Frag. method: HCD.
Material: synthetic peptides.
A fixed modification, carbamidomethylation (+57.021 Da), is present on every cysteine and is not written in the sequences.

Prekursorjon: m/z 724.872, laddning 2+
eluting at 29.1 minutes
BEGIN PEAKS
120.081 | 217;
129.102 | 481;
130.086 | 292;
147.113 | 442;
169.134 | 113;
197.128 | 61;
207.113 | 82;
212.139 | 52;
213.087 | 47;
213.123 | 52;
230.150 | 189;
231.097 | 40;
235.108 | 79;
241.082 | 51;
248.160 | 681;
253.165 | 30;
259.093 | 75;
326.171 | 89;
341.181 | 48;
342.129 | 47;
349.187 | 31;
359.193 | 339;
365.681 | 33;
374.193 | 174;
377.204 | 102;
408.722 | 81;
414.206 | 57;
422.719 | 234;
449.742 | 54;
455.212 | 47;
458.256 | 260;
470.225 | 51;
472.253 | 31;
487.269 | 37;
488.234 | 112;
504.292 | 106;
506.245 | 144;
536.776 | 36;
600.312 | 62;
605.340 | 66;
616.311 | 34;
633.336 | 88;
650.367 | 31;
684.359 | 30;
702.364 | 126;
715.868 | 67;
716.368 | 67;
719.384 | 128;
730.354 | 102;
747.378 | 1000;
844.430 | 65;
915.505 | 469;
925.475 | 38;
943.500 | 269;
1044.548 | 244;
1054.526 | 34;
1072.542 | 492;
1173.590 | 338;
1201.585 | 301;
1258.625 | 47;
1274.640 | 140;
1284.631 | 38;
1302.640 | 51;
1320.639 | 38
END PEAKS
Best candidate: FSLRENPVEETK 99%
Modifications: none
Molecular formula: C63H101N17O22
Calculated mass: 1447.7307 Da
Bond coverage: 9 of 11
Residues whose order the peaks leave open: F1-S2, L3-R4
What each peak is:
mz,ion
120.081,immonium F
129.102,y1-H2O
130.086,y1-NH3
147.113,y1
169.134,internal PV-CO
197.128,internal PV
207.113,a2
213.087,internal ET-H2O
230.150,y2-H2O
231.097,internal ET
235.108,b2
241.082,internal EE-H2O
248.160,y2
259.093,internal EE
326.171,internal PVE
359.193,y3-H2O
365.681,b6-NH3++
374.193,b6++
377.204,y3
414.206,b7-NH3++
422.719,b7++
455.212,internal PVEE
472.253,b8++
487.269,b4-NH3
488.234,y4-H2O
504.292,b4
506.245,y4
536.776,b9++
605.340,a5
616.311,b5-NH3
633.336,b5
684.359,y6-H2O
702.364,y6
715.868,parent-H2O++
716.368,parent-H2O++ M+1
719.384,a6
730.354,b6-NH3
747.378,b6
844.430,b7
915.505,a8
943.500,b8
1044.548,a9
1054.526,b9-H2O
1072.542,b9
1173.590,a10
1201.585,b10
1274.640,a11
1284.631,b11-H2O
1302.640,b11